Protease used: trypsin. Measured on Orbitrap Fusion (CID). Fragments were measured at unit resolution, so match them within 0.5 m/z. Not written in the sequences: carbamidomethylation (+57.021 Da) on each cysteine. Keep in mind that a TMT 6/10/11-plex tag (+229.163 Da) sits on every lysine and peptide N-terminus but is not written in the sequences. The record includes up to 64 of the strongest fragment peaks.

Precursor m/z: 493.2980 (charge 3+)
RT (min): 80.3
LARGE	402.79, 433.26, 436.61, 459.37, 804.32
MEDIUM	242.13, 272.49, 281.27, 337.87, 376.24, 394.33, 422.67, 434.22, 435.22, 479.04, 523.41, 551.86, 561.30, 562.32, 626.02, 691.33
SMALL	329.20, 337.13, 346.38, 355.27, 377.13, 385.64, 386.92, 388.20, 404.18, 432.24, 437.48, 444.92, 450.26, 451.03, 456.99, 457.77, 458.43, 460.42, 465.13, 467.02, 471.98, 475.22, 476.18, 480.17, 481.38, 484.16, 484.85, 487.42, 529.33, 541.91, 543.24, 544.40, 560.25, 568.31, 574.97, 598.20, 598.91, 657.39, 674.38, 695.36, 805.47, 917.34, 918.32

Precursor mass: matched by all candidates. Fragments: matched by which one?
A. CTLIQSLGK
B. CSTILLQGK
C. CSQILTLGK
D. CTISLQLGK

(B)
b and y ions matched to peaks: 4 for A, 12 for B, 4 for C and 9 for D.

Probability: 99%
Explained peaks:
y1 +K: 376.24
y2 +G: 433.26
y3 +Q: 561.30
y3(2+): 281.27
y4 +L: 674.38
y4(2+): 337.87
b4: 691.33
b5 +L: 804.32
b5(2+): 402.79
b6(2+) +L: 459.37
b7(2+) +Q: 523.41
b8(2+) +G: 551.86
y1+i: 377.13
y2+i: 434.22
y3+i: 562.32
b5+i: 805.47